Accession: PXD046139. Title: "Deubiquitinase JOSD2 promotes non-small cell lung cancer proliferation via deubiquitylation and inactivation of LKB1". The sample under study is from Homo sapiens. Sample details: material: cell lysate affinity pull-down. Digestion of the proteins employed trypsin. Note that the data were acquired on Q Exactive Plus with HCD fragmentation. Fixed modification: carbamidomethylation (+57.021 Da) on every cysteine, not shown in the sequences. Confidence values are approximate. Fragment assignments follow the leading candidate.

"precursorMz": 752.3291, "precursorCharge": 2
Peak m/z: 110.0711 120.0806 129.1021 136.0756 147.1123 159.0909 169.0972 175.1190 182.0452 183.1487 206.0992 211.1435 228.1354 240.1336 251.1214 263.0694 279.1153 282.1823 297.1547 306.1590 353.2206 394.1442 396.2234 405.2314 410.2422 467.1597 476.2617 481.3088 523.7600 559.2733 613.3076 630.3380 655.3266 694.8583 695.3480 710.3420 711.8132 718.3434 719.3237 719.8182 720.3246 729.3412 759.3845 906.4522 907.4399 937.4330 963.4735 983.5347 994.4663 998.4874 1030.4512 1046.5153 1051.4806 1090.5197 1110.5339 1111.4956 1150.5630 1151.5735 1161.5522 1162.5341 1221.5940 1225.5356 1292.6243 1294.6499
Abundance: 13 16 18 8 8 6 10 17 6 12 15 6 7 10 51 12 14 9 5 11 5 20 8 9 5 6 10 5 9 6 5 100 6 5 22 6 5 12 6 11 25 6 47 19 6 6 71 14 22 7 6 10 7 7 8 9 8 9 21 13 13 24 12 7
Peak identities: {"F immonium": 120.0806, "y1": 175.1190, "int(QV)": 228.1354, "a2": 251.1214, "int(DM[Oxidation])": 263.0694, "b2": 279.1153, "y2": 306.1590, "b3": 394.1442, "y3": 405.2314, "int(FDM[Oxidation]G)": 467.1597, "y5-NH3": 613.3076, "y5": 630.3380, "precursor-CH4SO²⁺": 720.3246, "y6": 759.3845, "y7": 906.4522, "y8": 963.4735, "y9-CH4SO": 1046.5153, "y10": 1225.5356}
Candidate sequences: {"MFDM[Oxidation]GFEPQVMR": "90%"}
Modifications: oxidation on M4
Theoretical neutral mass: 1502.6356 Da
Protein: Probable ATP-dependent RNA helicase DDX46 (DDX46, Q7L014)
Species: Homo sapiens